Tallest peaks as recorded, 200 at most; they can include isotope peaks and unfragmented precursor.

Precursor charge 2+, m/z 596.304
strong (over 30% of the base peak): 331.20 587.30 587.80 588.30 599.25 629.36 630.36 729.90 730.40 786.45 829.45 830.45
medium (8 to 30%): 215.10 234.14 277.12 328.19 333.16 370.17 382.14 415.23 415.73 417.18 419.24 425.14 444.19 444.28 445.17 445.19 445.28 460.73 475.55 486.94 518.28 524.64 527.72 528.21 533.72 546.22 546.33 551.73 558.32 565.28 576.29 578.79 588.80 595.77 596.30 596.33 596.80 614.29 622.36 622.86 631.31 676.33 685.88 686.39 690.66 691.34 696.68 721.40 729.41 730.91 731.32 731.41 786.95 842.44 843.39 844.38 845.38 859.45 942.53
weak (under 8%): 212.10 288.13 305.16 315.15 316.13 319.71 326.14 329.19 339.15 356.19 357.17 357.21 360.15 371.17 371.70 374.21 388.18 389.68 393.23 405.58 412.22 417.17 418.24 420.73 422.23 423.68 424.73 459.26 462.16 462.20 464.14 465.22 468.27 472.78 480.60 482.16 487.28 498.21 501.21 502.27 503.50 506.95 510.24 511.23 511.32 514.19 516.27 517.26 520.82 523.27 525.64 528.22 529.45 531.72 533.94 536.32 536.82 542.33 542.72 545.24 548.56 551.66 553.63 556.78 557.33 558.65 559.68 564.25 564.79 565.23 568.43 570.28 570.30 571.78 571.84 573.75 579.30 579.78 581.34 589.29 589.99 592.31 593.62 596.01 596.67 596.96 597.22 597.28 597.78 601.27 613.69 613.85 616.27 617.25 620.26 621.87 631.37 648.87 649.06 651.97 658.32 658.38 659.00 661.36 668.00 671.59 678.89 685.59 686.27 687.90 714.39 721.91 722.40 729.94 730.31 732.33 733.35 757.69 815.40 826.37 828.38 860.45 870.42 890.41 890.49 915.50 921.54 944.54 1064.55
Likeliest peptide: QGFETANLPSK
Probability correct: 0.99
Alternatives: nothing close
Calculated mass: 1190.5932 Da; Intensity explained: 33%; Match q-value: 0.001; Order taken from the database: Q1-F3, S10-K11
Peak identities:
y2 234.14
a3 305.16
b3-H2O 315.15
b3-NH3 316.13
y3 331.20
b3 333.16
internal NLPS 412.22
b4-H2O 444.19
y4 444.28
b4-NH3 445.17
y4 iso1 445.28
b4 462.20
y10-H2O++ 523.27
b5-H2O 545.24
b5-NH3 546.22
y5 558.32
precursor-H2O++ 587.30
precursor-NH3++ 587.80
precursor-NH3++ iso1 588.30
precursor-NH3++ iso2 588.80
precursor++ 596.30
precursor++ iso1 596.80
b6-H2O 616.27
b6-NH3 617.25
y6 629.36
y6 iso1 630.36
y6 iso2 631.37
b7-H2O 730.31
y8-NH3 842.44
b8-H2O 843.39
b8-NH3 844.38
b8-NH3 iso1 845.38
y8 859.45
y8 iso1 860.45

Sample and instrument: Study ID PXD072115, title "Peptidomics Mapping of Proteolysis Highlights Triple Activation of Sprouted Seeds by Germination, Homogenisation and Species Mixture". Tandem mass spectra were obtained on timsTOF Pro.